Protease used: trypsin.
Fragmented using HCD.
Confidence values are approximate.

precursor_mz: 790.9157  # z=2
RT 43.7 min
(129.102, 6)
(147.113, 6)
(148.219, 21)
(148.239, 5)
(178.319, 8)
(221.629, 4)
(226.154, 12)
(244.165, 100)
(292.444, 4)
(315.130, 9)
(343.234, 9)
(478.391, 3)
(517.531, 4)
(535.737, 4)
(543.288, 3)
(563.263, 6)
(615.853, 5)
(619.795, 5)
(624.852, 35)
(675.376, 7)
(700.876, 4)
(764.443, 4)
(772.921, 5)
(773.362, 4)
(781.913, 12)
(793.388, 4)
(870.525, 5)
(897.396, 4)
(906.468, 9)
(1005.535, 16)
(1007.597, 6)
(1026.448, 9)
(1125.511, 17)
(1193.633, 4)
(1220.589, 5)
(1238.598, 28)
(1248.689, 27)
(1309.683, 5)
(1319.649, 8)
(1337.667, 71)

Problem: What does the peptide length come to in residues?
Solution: Its length is 16 residues.

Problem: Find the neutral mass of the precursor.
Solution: The calculation (m/z − 1.00728) × 2 returns 1579.817 Da.

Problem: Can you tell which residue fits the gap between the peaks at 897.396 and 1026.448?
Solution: Subtraction gives 129.052, which matches the residue mass of glutamate (E) (129.043).

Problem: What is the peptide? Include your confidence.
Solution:
#1 GSSTPSGHSVEVLVPK [99%]

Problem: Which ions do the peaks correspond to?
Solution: y1-H2O = 129.10; y1 = 147.11; y2-H2O = 226.15; y2 = 244.17; b4-H2O = 315.13; y3 = 343.23; b12++ = 563.26; y12-H2O++ = 615.85; b13++ = 619.80; y12++ = 624.85; y13++ = 675.38; p-H2O++ = 781.91; y8 = 870.53; b10 = 897.40; y9 = 1007.60; b11 = 1026.45; b12 = 1125.51; b13-H2O = 1220.59; b13 = 1238.60; y12 = 1248.69; b14-H2O = 1319.65; b14 = 1337.67